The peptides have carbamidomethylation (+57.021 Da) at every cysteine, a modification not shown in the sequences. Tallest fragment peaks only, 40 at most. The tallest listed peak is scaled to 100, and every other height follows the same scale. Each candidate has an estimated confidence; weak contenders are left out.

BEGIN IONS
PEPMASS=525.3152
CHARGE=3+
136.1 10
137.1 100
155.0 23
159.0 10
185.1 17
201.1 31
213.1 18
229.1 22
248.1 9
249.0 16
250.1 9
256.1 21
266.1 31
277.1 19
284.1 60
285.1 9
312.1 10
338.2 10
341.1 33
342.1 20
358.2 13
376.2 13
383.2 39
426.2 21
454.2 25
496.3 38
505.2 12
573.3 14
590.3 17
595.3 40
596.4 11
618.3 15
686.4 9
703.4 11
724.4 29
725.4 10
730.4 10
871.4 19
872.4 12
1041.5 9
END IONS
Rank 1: LK(+8.01)PWGLFEVLVEK(+8.01) (0.99)
Molecular formula: C65[13C]12H120N12[15N]4O18
Calculated monoisotopic mass: 1572.9250 Da
Mass error: -0.8 ppm
Protein's organism: Homo sapiens
Observed mass: 1572.924 Da
Residues whose order the peaks leave open: L1-W4
Peak labels: 137.1: y1-H2O, 155.0: y1, 159.0: W immonium, 266.1: y2-H2O, 284.1: y2, 383.2: y3, 426.2: b7 2+, 496.3: y4, 573.3: b5-NH3, 590.3: b5, 595.3: y5, 686.4: b6-NH3, 703.4: b6, 724.4: y6, 725.4: y6 M+1, 871.4: y7, 872.4: y7 M+1, 1041.5: y9

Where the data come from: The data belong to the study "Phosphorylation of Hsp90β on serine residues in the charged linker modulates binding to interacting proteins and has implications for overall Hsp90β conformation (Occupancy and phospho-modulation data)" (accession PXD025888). Taxonomy: Homo sapiens. Measured on Orbitrap Fusion. MS2 resolution: low (0.5 m/z tolerance).